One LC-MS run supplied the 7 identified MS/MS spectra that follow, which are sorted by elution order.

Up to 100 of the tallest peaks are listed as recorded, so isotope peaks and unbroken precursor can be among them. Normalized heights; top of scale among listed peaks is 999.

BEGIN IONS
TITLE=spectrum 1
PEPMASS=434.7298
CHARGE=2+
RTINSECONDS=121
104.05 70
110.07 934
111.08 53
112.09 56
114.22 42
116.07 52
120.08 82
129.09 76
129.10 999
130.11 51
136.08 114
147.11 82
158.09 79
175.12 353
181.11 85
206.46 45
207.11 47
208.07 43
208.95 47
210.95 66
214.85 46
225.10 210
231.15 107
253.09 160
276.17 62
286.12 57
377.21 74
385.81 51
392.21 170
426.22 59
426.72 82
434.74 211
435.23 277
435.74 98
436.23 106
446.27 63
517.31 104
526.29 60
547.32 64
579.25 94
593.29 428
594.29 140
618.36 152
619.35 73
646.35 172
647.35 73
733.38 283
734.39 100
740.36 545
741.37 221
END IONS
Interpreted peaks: 175.12 [y1 +R], 377.21 [y3 +TT], 740.36 [y6 +FSE], 276.17 [b2 +KF], 593.29 [b5 +SET], 158.09 [y1-NH3], 426.22 [prec-NH3++], 112.09 [Imm-R-NH3], 120.08 [Imm-F], 594.29 [b5 isotope], 741.37 [y6 isotope]
Peptide call: KFSETTR
How sure: very high, 99%
Monoisotopic mass: 867.4450 Da
Order not shown by the fragments: S3-E4

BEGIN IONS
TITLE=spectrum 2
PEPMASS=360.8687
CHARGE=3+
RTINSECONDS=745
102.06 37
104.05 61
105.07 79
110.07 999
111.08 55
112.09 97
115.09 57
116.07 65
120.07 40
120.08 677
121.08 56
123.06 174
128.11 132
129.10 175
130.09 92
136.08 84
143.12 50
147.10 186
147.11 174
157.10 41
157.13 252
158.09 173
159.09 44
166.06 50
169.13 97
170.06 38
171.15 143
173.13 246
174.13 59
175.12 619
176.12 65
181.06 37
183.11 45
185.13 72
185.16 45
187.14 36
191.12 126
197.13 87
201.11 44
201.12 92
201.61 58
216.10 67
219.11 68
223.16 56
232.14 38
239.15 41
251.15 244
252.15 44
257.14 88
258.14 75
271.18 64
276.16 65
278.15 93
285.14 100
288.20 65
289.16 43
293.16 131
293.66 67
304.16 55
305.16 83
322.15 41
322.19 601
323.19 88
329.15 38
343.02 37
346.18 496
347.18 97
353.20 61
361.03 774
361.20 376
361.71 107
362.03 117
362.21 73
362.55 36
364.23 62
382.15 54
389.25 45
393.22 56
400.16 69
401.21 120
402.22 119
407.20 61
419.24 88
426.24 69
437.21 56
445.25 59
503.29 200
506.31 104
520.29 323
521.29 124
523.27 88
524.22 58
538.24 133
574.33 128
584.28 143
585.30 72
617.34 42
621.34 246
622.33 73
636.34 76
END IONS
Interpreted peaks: 175.12 [y1 +R], 232.14 [y2 +G], 289.16 [y3 +G], 346.18 [y4 +G], 445.25 [y5 +V], 251.15 [b2 +LH], 364.23 [b3 +I], 636.34 [b7], 158.09 [y1-NH3], 329.15 [y4-NH3], 223.16 [a2], 258.14 [ISG internal], 110.07 [Imm-H], 112.09 [Imm-R-NH3], 111.08 [Imm-H isotope], 176.12 [y1 isotope], 252.15 [b2 isotope], 347.18 [y4 isotope]
Peptide call: LHISGGAVGGGR
How sure: very high, 99%
Monoisotopic mass: 1079.5836 Da
From protein: Serine/threonine-protein phosphatase (CHLRE_01g050850v5, A0A2K3E839)
Order not shown by the fragments: L1-H2, S4-A7

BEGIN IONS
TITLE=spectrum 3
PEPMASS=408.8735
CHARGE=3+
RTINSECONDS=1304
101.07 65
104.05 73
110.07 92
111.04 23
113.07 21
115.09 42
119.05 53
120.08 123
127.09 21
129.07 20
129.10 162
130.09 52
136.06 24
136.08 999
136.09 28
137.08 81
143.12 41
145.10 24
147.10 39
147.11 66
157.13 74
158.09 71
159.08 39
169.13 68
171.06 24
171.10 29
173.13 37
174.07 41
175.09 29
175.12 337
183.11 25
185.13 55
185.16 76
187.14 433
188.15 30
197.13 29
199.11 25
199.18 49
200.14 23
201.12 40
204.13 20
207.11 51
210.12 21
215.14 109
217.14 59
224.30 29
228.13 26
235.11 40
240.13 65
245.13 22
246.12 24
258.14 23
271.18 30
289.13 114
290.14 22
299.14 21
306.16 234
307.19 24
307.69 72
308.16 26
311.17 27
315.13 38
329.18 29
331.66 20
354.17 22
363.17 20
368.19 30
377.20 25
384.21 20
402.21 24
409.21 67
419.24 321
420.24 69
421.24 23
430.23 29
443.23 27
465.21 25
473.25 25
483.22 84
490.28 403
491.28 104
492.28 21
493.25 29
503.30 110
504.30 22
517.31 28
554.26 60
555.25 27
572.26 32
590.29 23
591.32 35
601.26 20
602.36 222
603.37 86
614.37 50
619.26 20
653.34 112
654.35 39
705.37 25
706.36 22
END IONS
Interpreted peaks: 175.12 [y1 +R], 306.16 [y2 +M], 419.24 [y3 +L], 210.12 [y3++], 490.28 [y4 +A], 653.34 [y5 +Y], 258.14 [b2 +EK], 572.26 [b5 +QDA], 158.09 [y1-NH3], 289.13 [y2-NH3], 402.21 [y3-NH3], 473.25 [y4-NH3], 240.13 [b2-H2O], 368.19 [b3-H2O], 483.22 [b4-H2O], 554.26 [b5-H2O], 157.13 [AL-CO internal], 185.13 [AL internal], 207.11 [AY-CO internal], 217.14 [LM-CO internal], 235.11 [AY internal], 245.13 [LM internal], 315.13 [QDA internal], 443.23 [KQDA internal], 101.07 [Imm-Q], 104.05 [Imm-M], 136.08 [Imm-Y], 137.08 [Imm-Y isotope], 290.14 [y2-NH3 isotope], 420.24 [y3 isotope], 491.28 [y4 isotope], 555.25 [b5-H2O isotope], 654.35 [y5 isotope]
Peptide call: EKQDAYALMR
How sure: very high, 99%
Monoisotopic mass: 1223.5969 Da
From protein: Uncharacterized protein (CHLRE_04g217914v5, A0A2K3DTF4)
Order not shown by the fragments: E1-K2, Q3-A5

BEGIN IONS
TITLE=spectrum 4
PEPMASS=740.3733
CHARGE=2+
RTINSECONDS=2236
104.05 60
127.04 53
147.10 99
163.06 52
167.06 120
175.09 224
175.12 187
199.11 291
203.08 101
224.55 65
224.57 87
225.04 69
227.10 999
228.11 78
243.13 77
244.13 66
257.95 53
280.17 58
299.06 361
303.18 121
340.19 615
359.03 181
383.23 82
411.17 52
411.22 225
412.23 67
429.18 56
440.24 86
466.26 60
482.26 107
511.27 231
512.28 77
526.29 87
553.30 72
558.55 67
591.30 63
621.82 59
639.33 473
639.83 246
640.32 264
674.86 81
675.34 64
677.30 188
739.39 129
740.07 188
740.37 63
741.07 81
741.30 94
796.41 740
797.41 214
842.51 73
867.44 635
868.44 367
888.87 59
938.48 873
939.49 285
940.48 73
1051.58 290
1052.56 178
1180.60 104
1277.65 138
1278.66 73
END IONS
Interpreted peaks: 175.12 [y1 +R], 303.18 [y2 +Q], 440.24 [y3 +H], 511.27 [y4 +A], 640.32 [y5 +E], 796.41 [y7 +GV], 867.44 [y8 +A], 938.48 [y9 +A], 1051.58 [y10 +L], 526.29 [y10++], 1180.60 [y11 +E], 1277.65 [y12 +P], 639.33 [y12++], 674.86 [y13++ +A], 203.08 [b2 +MA], 429.18 [b4 +PE], 411.17 [b4-H2O], 175.09 [a2], 199.11 [PE-CO internal], 227.10 [PE internal], 243.13 [EL internal], 340.19 [PEL internal], 411.22 [APEL internal], 482.26 [PELAA internal], 104.05 [Imm-M], 228.11 [PE internal isotope], 412.23 [APEL internal isotope], 512.28 [y4 isotope], 639.83 [y12++ isotope], 797.41 [y7 isotope], 868.44 [y8 isotope], 939.49 [y9 isotope], 1278.66 [y12 isotope]
Peptide call: MAPELAAGVEAHQR
How sure: very high, 99%
Monoisotopic mass: 1478.7300 Da
From protein: PF6 protein (CHLRE_10g434400v5, Q9ATK5)
Order not shown by the fragments: G8-V9

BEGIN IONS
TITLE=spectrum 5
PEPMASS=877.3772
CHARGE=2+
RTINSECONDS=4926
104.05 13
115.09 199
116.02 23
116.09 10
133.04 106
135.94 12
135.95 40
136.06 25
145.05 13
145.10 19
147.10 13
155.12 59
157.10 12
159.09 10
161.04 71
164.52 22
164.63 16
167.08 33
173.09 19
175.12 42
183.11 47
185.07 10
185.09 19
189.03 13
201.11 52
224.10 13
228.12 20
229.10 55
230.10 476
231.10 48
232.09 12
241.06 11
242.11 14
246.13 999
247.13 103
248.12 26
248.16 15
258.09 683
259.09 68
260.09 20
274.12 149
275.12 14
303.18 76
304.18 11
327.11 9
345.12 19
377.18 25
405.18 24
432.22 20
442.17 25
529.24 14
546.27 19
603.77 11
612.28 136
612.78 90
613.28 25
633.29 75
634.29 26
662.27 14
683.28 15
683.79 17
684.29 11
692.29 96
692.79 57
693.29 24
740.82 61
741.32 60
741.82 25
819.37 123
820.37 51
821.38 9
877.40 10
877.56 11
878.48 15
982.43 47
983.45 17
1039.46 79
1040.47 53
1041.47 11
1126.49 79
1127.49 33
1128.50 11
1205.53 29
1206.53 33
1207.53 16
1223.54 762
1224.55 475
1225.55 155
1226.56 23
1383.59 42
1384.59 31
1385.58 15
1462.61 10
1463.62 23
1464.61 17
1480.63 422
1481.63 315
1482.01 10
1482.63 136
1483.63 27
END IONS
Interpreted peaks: 175.12 [y1 +R], 303.18 [y3 +GA], 432.22 [y4 +E], 546.27 [y5 +N], 633.29 [y6 +S], 819.37 [y7 +W], 982.43 [y8 +Y], 1039.46 [y9 +G], 1126.49 [y10 +S], 1223.54 [y11 +P], 612.28 [y11++], 1383.59 [y12 +C(cam)], 692.29 [y12++], 1480.63 [y13 +P], 740.82 [y13++], 274.12 [b2 +C(cam)I], 529.24 [y5-NH3], 1205.53 [y11-H2O], 603.77 [y11-NH3++], 683.28 [y12-H2O++], 1462.61 [y13-H2O], 133.04 [a1], 246.13 [a2], 157.10 [PS-CO internal], 167.08 [PS-H2O internal], 185.09 [PS internal], 224.10 [PSG-H2O internal], 230.10 [PC(cam)-CO internal], 242.11 [PSG internal], 258.09 [PC(cam) internal], 327.11 [C(cam)PS-H2O internal], 345.12 [C(cam)PS internal], 405.18 [PSGY internal], 442.17 [PC(cam)PS internal], 159.09 [Imm-W], 231.10 [PC(cam)-CO internal isotope], 247.13 [a2 isotope], 259.09 [PC(cam) internal isotope], 275.12 [b2 isotope], 304.18 [y3 isotope], 612.78 [y11++ isotope], 613.28 [y11++ 2nd isotope], 634.29 [y6 isotope], 683.79 [y12-H2O++ isotope], 684.29 [y12-H2O++ 2nd isotope], 692.79 [y12++ isotope], 693.29 [y12++ 2nd isotope], 741.32 [y13++ isotope], 741.82 [y13++ 2nd isotope], 820.37 [y7 isotope], 821.38 [y7 2nd isotope], 1040.47 [y9 isotope], 1041.47 [y9 2nd isotope], 1127.49 [y10 isotope], 1128.50 [y10 2nd isotope], 1206.53 [y11-H2O isotope], 1207.53 [y11-H2O 2nd isotope], 1224.55 [y11 isotope], 1225.55 [y11 2nd isotope], 1226.56 [y11 3rd isotope], 1384.59 [y12 isotope], 1481.63 [y13 isotope], 1482.63 [y13 2nd isotope], 1483.63 [y13 3rd isotope]
Peptide call: C(cam)IPC(cam)PSGYWSNEGAR
How sure: very high, 99%
Monoisotopic mass: 1752.7348 Da
Order not shown by the fragments: C1-I2, G13-A14

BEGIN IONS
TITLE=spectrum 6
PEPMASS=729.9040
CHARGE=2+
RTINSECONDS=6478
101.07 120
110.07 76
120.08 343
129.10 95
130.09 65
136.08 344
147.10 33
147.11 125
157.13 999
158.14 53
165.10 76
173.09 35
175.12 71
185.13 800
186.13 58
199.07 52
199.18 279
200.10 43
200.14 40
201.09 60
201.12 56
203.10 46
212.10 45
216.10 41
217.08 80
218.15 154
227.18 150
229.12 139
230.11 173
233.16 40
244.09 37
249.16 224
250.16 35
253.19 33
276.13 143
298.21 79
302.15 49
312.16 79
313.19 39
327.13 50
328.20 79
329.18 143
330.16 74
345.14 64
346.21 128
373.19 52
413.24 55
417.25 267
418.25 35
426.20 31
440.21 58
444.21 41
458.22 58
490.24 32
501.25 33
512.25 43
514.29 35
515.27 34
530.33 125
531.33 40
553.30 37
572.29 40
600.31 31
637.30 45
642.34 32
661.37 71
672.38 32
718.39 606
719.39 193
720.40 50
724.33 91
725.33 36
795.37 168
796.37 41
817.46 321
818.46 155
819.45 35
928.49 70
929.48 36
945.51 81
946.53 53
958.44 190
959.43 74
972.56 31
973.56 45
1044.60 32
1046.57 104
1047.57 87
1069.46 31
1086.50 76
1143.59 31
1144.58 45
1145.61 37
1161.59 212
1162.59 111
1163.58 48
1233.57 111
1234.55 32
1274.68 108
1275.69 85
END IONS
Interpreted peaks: 147.11 [y1 +K], 218.15 [y2 +A], 346.21 [y3 +Q], 417.25 [y4 +A], 530.33 [y5 +L], 661.37 [y6 +M], 718.39 [y7 +G], 817.46 [y8 +V], 945.51 [y9 +Q], 1046.57 [y10 +T], 1161.59 [y11 +D], 1274.68 [y12 +L], 185.13 [b2 +AI], 298.21 [b3 +L], 413.24 [b4 +D], 514.29 [b5 +T], 129.10 [y1-H2O], 130.09 [y1-NH3], 200.14 [y2-H2O], 201.12 [y2-NH3], 328.20 [y3-H2O], 329.18 [y3-NH3], 928.49 [y9-NH3], 515.27 [y10-NH3++], 1143.59 [y11-H2O], 157.13 [a2], 199.07 [DT-H2O internal], 199.18 [IL-CO internal], 200.10 [AQ internal], 212.10 [TQ-H2O internal], 217.08 [DT internal], 227.18 [IL internal], 229.12 [LD internal], 230.11 [TQ internal], 302.15 [GML internal], 312.16 [LDT-H2O internal], 313.19 [LAQ internal], 327.13 [DTQ-H2O internal], 330.16 [LDT internal], 345.14 [DTQ internal], 373.19 [GMLA internal], 458.22 [LDTQ internal], 101.07 [Imm-Q], 158.14 [a2 isotope], 186.13 [b2 isotope], 418.25 [y4 isotope], 719.39 [y7 isotope], 720.40 [y7 2nd isotope], 818.46 [y8 isotope], 1047.57 [y10 isotope], 1162.59 [y11 isotope], 1275.69 [y12 isotope]
Peptide call: AILDTQVGMLAQAK
How sure: very high, 99%
Monoisotopic mass: 1457.7912 Da
From protein: Uncharacterized protein (CHLRE_02g145850v5, A8J0X0)
Order not shown by the fragments: A1-I2

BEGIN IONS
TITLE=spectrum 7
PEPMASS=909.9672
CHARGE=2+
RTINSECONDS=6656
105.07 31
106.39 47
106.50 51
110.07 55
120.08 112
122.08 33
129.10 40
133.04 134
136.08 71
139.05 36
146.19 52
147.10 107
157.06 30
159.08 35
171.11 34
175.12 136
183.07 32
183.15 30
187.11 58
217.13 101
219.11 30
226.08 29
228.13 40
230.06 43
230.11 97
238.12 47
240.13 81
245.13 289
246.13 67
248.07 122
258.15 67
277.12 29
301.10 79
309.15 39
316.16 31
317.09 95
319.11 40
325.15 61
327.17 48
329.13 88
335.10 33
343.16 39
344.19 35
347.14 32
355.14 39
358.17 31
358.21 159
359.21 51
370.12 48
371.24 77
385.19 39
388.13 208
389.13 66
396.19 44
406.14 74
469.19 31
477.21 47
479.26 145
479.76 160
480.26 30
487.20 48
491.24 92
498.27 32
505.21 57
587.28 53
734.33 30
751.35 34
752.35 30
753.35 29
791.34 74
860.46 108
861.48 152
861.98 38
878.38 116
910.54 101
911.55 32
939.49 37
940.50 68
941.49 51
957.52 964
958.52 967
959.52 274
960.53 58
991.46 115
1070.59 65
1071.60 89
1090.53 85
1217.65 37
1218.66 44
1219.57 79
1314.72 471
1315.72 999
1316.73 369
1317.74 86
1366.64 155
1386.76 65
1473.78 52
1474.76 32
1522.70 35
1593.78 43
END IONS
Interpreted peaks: 175.12 [y1 +R], 371.24 [y3 +PV], 860.46 [y8], 957.52 [y9 +P], 479.26 [y9++], 1070.59 [y10 +L], 1217.65 [y11 +F], 1314.72 [y12 +P], 187.11 [b2 +VS], 347.14 [b3 +C(cam)], 505.21 [b5 +SA], 939.49 [y9-H2O], 940.50 [y9-NH3], 329.13 [b3-H2O], 487.20 [b5-H2O], 477.21 [a5], 230.11 [GTA internal], 301.10 [C(cam)SA-H2O internal], 316.16 [APF internal], 317.09 [SC(cam)S-H2O internal], 319.11 [C(cam)SA internal], 335.10 [SC(cam)S internal], 358.21 [PFL internal], 406.14 [SC(cam)SA internal], 587.28 [PPGTAY internal], 120.08 [Imm-F], 133.04 [Imm-C(cam)], 136.08 [Imm-Y], 359.21 [PFL internal isotope], 479.76 [y9++ isotope], 480.26 [y9++ 2nd isotope], 941.49 [y9-NH3 isotope], 958.52 [y9 isotope], 959.52 [y9 2nd isotope], 960.53 [y9 3rd isotope]
Peptide call: VSC(cam)SAPFLPPGTAYPVR
How sure: very high, 99%
Monoisotopic mass: 1817.9134 Da
From protein: Fibrocystin-L (CHLRE_07g340450v5, A0A2K3DKH4)
Order not shown by the fragments: V1-S2, S4-A5, P10-Y14, P15-V16

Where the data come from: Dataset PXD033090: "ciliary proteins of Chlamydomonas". Biological source: Chlamydomonas reinhardtii. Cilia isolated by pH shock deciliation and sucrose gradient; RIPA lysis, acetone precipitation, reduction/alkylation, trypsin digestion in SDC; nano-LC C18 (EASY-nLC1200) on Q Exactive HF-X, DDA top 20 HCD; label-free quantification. Sample conditions: strain: 21gr (CC-1690, mt+); genotype: wild type; material: cilia. The protein sample was treated with trypsin for digestion. Spectra were acquired by HCD fragmentation.